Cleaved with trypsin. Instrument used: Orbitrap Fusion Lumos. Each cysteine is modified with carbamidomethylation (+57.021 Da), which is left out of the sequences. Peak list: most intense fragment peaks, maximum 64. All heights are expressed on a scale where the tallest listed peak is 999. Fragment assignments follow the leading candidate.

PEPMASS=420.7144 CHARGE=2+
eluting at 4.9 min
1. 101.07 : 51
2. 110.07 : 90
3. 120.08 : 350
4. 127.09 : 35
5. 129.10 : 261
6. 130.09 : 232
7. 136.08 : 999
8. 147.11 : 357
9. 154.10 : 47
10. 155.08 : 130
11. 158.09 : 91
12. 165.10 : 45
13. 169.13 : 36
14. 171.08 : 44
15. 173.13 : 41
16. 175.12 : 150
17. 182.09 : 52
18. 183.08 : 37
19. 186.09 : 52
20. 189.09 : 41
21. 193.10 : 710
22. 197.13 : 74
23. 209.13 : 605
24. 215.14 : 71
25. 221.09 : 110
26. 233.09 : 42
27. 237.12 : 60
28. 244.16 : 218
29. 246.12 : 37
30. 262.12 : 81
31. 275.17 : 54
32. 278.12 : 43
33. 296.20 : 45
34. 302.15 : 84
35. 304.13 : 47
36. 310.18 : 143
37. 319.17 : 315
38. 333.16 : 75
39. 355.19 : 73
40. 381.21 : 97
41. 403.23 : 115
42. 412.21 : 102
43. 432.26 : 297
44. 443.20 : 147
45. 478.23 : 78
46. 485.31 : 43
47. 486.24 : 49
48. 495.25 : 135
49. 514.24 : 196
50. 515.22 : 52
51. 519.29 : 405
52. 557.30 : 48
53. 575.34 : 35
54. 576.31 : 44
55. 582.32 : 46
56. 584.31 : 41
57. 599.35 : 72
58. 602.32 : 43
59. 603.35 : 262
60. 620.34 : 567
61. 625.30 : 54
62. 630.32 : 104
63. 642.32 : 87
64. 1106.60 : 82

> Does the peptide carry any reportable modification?
Negative.

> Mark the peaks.
175.12 (y1), 319.17 (y3), 432.26 (y4), 519.29 (y5), 620.34 (y6), 221.09 (b2), 158.09 (y1-NH3), 302.15 (y3-NH3), 602.32 (y6-H2O), 304.13 (b3-H2O), 193.10 (a2), 171.08 (int TS-H2O), 189.09 (int TS), 136.08 (Imm-Y)

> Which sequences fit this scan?
GYTSLGSR
Estimated confidence: 99%

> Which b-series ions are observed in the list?
b2.